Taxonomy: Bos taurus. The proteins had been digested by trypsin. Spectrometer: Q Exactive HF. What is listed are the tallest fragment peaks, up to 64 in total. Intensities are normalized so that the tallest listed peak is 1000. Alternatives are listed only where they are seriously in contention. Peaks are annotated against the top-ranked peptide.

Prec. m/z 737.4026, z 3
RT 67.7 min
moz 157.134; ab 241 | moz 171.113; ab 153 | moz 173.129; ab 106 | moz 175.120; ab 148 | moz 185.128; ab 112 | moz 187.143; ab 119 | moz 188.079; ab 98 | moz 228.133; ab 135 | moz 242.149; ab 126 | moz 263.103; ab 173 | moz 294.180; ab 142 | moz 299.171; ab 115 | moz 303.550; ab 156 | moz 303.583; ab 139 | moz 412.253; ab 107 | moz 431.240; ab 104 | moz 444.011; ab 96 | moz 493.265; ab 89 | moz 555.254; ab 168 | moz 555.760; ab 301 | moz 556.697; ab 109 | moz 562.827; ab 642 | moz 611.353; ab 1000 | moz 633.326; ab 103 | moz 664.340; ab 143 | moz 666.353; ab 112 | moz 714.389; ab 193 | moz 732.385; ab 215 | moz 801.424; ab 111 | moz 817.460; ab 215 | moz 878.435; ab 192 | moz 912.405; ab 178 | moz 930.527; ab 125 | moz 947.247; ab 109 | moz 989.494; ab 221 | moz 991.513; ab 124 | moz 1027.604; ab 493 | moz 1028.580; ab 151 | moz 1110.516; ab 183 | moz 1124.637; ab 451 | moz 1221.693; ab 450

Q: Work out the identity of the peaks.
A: 611.353 [y11 2+], 562.827 [y10 2+], 1027.604 [y9], 1124.637 [y10], 1221.693 [y11], 157.134 [a2], 989.494 [b9], 817.460 [y7], 732.385 [b7], 714.389 [b7-H2O], 294.180 [y2], 228.133 [int. VQ], 930.527 [y8], 185.128 [b2], 431.240 [y3], 633.326 [b6]

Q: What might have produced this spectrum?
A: ALSM(ox)TLVQEPPPLSTVVHFK
Estimated confidence: 0.99
Close rivals: none found

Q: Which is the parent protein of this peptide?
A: Tensin 3 (TNS3, A0A3Q1MGZ2), residues 1556 to 1575.

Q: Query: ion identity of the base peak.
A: m/z 611.353 represents y11 2+, namely the last 11 residues (PPPLSTVVHFK), charge 2+.